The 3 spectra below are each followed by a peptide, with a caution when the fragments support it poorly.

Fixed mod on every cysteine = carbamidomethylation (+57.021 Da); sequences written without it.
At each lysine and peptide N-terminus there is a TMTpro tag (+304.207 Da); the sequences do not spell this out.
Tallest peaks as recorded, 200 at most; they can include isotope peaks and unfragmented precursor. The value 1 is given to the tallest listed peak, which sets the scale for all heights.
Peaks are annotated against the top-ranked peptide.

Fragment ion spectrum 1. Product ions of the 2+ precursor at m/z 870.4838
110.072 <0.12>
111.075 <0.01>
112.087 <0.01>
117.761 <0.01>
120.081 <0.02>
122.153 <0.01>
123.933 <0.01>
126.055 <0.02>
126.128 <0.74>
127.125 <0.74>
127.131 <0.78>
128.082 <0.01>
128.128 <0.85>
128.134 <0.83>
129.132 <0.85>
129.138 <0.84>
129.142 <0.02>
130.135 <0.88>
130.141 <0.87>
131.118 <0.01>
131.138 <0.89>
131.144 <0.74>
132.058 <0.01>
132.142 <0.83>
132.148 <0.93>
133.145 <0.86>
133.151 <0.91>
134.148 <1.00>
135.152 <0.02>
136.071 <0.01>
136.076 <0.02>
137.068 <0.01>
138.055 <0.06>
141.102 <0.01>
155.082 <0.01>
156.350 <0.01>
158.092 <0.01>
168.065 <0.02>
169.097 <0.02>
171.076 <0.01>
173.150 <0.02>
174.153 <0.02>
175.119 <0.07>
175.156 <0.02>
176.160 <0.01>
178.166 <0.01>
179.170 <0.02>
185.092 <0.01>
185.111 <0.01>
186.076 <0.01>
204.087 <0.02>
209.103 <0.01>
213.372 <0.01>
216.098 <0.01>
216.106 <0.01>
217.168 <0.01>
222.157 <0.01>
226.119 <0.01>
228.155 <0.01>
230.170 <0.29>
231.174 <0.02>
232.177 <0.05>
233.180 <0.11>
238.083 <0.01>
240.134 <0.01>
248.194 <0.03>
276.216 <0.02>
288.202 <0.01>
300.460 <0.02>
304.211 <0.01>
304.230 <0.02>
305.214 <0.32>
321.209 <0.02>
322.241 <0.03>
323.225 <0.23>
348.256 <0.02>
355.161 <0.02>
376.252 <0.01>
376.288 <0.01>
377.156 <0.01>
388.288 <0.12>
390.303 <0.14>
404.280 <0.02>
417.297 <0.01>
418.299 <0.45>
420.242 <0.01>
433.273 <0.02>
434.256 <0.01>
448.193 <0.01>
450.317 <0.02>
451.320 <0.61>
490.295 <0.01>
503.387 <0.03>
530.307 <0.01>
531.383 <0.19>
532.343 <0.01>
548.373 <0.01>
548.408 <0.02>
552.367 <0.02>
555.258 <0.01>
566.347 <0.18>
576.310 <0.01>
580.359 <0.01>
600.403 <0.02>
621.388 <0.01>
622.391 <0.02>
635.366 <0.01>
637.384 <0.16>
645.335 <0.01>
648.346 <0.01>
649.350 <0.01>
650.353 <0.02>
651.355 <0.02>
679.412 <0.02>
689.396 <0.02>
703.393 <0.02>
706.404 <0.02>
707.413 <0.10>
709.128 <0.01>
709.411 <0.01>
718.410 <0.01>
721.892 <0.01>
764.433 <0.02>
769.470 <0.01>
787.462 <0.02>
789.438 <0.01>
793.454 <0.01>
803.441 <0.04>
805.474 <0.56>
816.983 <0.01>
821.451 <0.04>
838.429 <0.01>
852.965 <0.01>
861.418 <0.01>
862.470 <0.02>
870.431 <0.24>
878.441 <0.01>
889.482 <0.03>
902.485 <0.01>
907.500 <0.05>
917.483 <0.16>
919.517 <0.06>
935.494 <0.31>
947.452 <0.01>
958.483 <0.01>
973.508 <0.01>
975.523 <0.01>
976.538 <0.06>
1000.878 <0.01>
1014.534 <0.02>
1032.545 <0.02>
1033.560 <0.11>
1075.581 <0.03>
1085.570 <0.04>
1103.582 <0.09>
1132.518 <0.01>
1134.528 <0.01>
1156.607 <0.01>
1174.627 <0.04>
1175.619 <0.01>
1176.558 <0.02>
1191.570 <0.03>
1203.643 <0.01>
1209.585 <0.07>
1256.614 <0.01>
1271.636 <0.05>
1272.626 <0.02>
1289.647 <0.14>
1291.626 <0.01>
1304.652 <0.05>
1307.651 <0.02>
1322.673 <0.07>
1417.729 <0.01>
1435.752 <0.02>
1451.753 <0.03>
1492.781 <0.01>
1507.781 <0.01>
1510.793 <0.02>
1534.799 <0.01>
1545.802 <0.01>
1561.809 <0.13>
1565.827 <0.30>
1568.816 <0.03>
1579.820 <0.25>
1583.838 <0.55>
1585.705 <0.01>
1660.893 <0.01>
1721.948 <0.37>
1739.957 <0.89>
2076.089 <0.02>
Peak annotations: no assignments
Candidates: no peptide assigned

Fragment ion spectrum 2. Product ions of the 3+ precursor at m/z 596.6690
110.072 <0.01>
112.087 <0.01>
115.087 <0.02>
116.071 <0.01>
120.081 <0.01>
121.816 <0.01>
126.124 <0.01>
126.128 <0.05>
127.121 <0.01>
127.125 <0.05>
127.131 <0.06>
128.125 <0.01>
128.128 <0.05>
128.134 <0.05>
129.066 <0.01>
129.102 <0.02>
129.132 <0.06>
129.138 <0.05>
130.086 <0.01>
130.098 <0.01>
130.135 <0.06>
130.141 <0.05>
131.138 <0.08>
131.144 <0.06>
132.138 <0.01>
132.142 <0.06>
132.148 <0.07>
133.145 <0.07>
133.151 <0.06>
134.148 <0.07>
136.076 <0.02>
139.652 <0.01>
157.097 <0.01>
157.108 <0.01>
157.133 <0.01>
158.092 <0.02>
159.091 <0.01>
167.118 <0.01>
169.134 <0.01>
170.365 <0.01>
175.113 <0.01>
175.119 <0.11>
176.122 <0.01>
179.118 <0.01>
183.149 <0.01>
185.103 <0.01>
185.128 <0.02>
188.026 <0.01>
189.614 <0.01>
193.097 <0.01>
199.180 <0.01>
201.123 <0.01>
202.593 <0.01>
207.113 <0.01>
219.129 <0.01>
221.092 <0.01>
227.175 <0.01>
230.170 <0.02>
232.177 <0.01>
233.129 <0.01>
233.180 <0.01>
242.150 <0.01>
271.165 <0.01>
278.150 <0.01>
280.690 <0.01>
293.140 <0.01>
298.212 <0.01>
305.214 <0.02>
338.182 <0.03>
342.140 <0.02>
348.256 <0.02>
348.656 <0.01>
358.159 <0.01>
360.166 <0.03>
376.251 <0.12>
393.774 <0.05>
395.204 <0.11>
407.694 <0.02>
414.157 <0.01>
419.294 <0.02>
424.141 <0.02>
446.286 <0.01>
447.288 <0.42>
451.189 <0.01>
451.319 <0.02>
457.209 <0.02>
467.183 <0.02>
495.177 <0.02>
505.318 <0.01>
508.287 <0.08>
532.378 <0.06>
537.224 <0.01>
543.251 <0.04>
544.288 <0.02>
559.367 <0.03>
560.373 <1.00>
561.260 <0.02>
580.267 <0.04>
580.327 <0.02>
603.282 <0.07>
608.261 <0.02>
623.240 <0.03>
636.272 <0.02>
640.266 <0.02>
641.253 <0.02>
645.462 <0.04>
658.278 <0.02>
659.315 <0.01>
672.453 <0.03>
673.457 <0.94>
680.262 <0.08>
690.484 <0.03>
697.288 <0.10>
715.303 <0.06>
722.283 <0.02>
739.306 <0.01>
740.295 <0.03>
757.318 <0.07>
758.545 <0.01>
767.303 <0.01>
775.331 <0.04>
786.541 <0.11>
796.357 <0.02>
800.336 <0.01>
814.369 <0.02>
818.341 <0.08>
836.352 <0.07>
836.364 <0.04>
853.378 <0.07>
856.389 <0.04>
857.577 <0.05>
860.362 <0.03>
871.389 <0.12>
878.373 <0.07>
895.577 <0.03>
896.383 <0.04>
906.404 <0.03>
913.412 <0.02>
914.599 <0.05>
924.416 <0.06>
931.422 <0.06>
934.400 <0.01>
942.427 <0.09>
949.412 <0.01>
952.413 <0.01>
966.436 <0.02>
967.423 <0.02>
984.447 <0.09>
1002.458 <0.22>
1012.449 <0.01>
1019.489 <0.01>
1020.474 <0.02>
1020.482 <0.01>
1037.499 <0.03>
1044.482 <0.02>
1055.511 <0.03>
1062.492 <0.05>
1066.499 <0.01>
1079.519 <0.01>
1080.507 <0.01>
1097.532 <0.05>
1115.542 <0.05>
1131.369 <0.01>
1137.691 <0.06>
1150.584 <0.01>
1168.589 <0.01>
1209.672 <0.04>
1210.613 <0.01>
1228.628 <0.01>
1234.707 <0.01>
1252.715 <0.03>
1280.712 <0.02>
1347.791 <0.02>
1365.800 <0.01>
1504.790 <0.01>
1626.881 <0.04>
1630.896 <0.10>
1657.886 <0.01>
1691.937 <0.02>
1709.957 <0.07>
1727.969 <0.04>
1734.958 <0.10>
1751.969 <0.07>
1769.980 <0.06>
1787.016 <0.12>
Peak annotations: Imm-R-NH3 112.087, tag reporter 126.124, tag reporter 126.128, tag reporter 127.121, tag reporter 127.125, tag reporter 127.131, tag reporter 128.125, tag reporter 128.128, tag reporter 128.134, int. AG 129.066, int. GV-CO 129.102, tag reporter 129.132, tag reporter 129.138, tag reporter 130.135, tag reporter 130.141, tag reporter 131.138, tag reporter 131.144, tag reporter 132.138, tag reporter 132.142, tag reporter 132.148, tag reporter 133.145, tag reporter 133.151, tag reporter 134.148, Imm-Y 136.076, int. GV 157.097, y1-H2O 157.108, int. AL-CO 157.133, y1-NH3 158.092, y1 175.119, y1 iso1 176.122, int. AL 185.128, int. GY-CO 193.097, int. LL-CO 199.180, int. GY 221.092, int. LL 227.175, int. LAG 242.150, int. ALL 298.212, cleaved tag 305.214, y2 338.182, a1 348.256, b1 376.251, y3 395.204, a2 419.294, b2 447.288, y9-H2O++ 457.209, y4 508.287, a3 532.378, b3 560.373, a4 645.462, b4 673.457, y7-H2O 757.318, a5 758.545, y7 775.331, b5 786.541, y8-H2O 856.389, b6 857.577, y9-H2O 913.412, b7 914.599, y9 931.422, y10-H2O 984.447, y10 1002.458, y11-H2O 1097.532, y11 1115.542, b10 1209.672, y12-H2O 1210.613, y12 1228.628, a11 1252.715, b11 1280.712
Candidates: {"AALLLAGVGDALGYR plus an aluminium ion in place of three protons (+23.958 Da), site not determined": "90%"}
From protein: Protein ADP-ribosylarginine hydrolase-like protein 1 isoform X1 (ADPRHL1, A0A9F5MPV3)
Protein's organism: Python bivittatus

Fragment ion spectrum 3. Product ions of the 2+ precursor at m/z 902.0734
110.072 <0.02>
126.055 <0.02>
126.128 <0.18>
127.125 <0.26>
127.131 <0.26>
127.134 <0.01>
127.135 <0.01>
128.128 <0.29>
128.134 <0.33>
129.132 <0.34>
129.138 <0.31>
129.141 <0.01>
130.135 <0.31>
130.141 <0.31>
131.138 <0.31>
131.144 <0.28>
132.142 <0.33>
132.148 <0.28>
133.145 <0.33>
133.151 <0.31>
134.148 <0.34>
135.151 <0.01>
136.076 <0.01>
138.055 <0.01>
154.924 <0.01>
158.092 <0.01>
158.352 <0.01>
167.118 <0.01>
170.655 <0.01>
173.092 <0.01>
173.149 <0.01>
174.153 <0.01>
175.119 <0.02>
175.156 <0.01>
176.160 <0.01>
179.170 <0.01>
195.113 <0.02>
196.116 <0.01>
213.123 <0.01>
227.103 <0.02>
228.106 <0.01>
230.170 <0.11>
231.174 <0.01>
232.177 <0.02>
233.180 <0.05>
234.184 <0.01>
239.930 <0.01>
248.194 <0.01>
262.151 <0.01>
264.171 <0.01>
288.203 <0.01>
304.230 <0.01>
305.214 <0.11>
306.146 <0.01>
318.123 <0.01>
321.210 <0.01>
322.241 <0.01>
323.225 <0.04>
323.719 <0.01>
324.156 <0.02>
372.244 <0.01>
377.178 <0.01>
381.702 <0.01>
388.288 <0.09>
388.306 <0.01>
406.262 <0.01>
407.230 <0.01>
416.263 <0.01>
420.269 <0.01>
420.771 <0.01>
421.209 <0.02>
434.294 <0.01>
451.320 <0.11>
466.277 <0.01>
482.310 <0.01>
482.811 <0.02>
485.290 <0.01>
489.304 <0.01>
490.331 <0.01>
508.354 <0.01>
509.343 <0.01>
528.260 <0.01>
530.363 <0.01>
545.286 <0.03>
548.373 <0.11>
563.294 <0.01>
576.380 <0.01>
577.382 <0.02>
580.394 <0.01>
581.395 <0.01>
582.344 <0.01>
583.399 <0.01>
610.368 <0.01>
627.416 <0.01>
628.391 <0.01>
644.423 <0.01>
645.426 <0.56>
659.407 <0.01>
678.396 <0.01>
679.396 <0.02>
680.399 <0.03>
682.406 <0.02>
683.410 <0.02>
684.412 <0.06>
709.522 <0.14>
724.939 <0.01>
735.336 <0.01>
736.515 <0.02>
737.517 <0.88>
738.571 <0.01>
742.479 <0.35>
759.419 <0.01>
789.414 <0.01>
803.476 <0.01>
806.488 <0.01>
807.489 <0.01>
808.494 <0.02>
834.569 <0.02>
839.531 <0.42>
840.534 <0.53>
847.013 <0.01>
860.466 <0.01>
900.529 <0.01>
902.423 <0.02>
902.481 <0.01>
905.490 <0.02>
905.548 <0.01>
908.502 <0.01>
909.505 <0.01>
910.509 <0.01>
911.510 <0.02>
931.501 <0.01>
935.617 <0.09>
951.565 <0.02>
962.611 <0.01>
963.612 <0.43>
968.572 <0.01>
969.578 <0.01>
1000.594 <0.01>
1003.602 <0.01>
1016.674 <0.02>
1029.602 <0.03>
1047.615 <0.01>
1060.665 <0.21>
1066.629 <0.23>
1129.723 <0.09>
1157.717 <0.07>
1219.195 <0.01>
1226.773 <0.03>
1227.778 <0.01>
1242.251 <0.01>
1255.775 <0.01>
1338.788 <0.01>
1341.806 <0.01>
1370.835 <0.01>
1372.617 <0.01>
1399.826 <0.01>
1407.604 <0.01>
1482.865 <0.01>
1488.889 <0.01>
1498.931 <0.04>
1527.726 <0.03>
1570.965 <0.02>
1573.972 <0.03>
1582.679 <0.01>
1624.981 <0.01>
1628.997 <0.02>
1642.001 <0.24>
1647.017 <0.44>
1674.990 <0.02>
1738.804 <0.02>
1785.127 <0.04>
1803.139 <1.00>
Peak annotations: tag reporter 126.128, tag reporter 127.125, tag reporter 127.131, tag reporter 127.134, tag reporter 127.135, tag reporter 128.128, tag reporter 128.134, tag reporter 129.132, tag reporter 129.138, tag reporter 129.141, tag reporter 130.135, tag reporter 130.141, tag reporter 131.138, tag reporter 131.144, tag reporter 132.142, tag reporter 132.148, tag reporter 133.145, tag reporter 133.151, tag reporter 134.148, tag reporter 135.151, int. PP-CO 167.118, int. PP 195.113, int. PP iso1 196.116, int. PE 227.103, int. PE iso1 228.106, cleaved tag 305.214, int. PEP-H2O 306.146, int. PEP 324.156, y5++ 420.269, y5++ iso1 420.771, int. PEPP 421.209, y1-NH3 434.294, y1 451.320, y2-H2O 530.363, y2 548.373, y3-H2O 627.416, y3 645.426, a1 709.522, b1 737.517, y4 742.479, b2 834.569, y5 839.531, y5 iso1 840.534, a3 935.617, b3 963.612, y6 968.572, y6 iso1 969.578, y7-H2O 1047.615, b4 1060.665, a5 1129.723, b5 1157.717
Candidates: {"KPEPPPPK picked at isotope +1": "99%"}
Modified residues: only the fixed ones
From protein: Titin (TTN, A0A9F5I8Y1)
Protein's organism: Python bivittatus

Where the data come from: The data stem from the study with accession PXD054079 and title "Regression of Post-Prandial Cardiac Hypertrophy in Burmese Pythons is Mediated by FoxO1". Source organism: Python bivittatus. The digest was prepared with trypsin. Spectra from Q Exactive HF-X. The peak lists were processed by MaxQuant, which moves fragments of known charge to their 1+ m/z.